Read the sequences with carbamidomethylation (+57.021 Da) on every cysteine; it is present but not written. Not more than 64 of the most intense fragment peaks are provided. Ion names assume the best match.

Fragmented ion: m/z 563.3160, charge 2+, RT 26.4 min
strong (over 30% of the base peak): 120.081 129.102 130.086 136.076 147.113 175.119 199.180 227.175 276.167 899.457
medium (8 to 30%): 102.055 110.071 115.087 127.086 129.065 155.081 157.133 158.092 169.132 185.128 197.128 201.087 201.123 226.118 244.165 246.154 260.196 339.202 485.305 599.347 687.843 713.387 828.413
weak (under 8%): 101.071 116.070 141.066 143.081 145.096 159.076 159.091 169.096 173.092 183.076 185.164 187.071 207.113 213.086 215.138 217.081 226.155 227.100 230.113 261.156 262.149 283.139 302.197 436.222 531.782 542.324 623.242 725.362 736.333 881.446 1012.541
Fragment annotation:
101.071: Q immonium
129.102: y(1)-H2O
130.086: y(1)-NH3
147.113: y(1)
199.180: a(2)
227.175: b(2)
260.196: y(2)
283.139: internal GPQ
339.202: internal PQI
485.305: y(4)
542.324: y(5)
599.347: y(6)
713.387: y(7)
828.413: y(8)
881.446: y(9)-H2O
899.457: y(9)
1012.541: y(10)
Possible identities:
1. LLADNGGPQIK: very strong
Theoretical neutral mass: 1124.6190 Da; Bond coverage: 9 of 10; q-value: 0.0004; Protein: Pyruvate kinase (PK4, Q2TSW7); Location: 242-252; Order not shown by the fragments: P8-Q9

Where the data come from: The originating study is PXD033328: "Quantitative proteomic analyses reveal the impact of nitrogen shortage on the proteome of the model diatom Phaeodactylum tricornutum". The sample was obtained from Phaeodactylum tricornutum. The study provides a reference proteome of the model diatom Phaeodactylum tricornutum under nitrogen shortage. Cells were grown for 7 days in triplicate flasks in nitrogen-rich (10N10P) or nitrate-free (00N10P) artificial seawater medium, and proteomes were compared by label-free quantitative proteomics. Sample conditions: strain: Pt1 CCMP2561; material: cells; time: 7 days. The protease here was trypsin. Setup: Q Exactive HF, HCD.